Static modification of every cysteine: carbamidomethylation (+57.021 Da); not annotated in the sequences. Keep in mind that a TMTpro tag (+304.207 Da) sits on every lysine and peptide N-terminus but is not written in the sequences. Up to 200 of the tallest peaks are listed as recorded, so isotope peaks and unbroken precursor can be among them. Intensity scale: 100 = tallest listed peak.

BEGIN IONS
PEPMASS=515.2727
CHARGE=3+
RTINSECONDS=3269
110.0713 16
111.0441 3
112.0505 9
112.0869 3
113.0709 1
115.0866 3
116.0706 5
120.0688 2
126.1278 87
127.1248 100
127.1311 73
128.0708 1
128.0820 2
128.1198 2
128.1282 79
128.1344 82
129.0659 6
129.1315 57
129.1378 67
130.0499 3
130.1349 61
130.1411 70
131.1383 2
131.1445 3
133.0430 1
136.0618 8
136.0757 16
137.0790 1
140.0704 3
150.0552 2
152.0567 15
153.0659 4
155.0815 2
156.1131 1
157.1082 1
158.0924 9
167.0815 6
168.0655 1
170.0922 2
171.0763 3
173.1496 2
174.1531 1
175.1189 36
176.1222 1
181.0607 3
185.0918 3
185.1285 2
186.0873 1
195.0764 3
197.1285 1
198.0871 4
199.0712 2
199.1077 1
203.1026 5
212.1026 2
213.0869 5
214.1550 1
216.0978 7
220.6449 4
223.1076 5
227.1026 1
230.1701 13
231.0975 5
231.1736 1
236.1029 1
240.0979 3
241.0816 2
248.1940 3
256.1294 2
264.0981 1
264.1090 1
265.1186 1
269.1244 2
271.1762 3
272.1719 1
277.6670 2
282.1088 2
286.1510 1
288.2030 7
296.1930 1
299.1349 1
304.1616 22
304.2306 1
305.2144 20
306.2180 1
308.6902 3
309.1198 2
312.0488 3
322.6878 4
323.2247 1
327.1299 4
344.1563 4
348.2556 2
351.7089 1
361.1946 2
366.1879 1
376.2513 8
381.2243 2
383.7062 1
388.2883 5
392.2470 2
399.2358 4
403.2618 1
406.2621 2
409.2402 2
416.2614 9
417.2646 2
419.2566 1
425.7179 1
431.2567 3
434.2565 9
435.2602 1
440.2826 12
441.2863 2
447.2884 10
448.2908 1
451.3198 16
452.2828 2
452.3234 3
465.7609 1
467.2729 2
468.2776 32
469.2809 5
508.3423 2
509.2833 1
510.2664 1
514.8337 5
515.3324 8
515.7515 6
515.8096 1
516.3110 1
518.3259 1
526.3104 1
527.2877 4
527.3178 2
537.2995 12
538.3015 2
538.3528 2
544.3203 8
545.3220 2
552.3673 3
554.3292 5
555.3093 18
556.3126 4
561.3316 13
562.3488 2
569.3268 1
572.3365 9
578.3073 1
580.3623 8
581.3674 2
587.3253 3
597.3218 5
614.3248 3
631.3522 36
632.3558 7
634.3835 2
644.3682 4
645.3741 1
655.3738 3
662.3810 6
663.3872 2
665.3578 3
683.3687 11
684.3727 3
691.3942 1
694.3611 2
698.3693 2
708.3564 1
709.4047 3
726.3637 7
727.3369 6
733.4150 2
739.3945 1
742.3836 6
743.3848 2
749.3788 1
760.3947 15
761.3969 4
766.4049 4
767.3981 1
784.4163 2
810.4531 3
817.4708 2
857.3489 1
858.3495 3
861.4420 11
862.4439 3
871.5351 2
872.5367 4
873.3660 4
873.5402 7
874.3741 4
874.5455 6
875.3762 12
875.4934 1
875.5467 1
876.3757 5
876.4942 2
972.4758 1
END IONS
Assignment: YSQTESQQIR
Confidence in the match: 0.99
Theoretical neutral mass: 1542.7963 Da
Share of listed intensity explained: 68%
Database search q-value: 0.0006
Protein: Polyamine-transporting ATPase 13A3 (ATP13A3, Q9H7F0)
Species: Homo sapiens
Observed mass: 1542.796 Da
Order not shown by the fragments: none
Interpreted peaks: 127.1248 = reporter ion, 126.1278 = reporter ion, 128.1344 = reporter ion, 128.1282 = reporter ion, 127.1311 = reporter ion, 130.1411 = reporter ion, 129.1378 = reporter ion, 130.1349 = reporter ion, 129.1315 = reporter ion, 175.1189 = y1, 631.3522 = y5, 468.2776 = b1, 305.2144 = cleaved tag, 555.3093 = b2, 136.0757 = Y immonium, 760.3947 = y6, 440.2826 = a1, 537.2995 = b2-H2O, 861.4420 = y7, 683.3687 = b3, 416.2614 = y3, 158.0924 = y1-NH3, 544.3203 = y4, 632.3558 = y5 iso1, 288.2030 = y2, 216.0978 = int. SQ, 742.3836 = y6-H2O, 203.1026 = int. TE-CO, 469.2809 = b1 iso1, 213.0869 = int. TE-H2O, 231.0975 = int. TE, 761.3969 = y6 iso1, 556.3126 = b2 iso1, 344.1563 = int. SQQ, 198.0871 = int. SQ-H2O, 399.2358 = y3-NH3, 766.4049 = b4-H2O, 655.3738 = a3, 862.4439 = y7 iso1, 112.0869 = R-NH3 immonium, 131.1445 = reporter ion, 665.3578 = b3-H2O, 614.3248 = y5-NH3, 271.1762 = y2-NH3, 684.3727 = b3 iso1, 131.1383 = reporter ion, 743.3848 = y6-H2O iso1, 784.4163 = b4, 527.3178 = a2, 441.2863 = a1 iso1, 545.3220 = y4 iso1, 538.3015 = b2-H2O iso1, 417.2646 = y3 iso1, 526.3104 = y4-H2O, 972.4758 = y8-NH3, 176.1222 = y1 iso1, 137.0790 = Y immonium iso1, 157.1082 = y1-H2O, 306.2180 = cleaved tag iso1

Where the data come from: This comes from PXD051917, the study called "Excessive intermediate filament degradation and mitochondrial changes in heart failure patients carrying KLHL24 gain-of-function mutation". The sample is from Homo sapiens. Digestion: trypsin. Fragmentation by HCD; spectra measured on Orbitrap Exploris 480.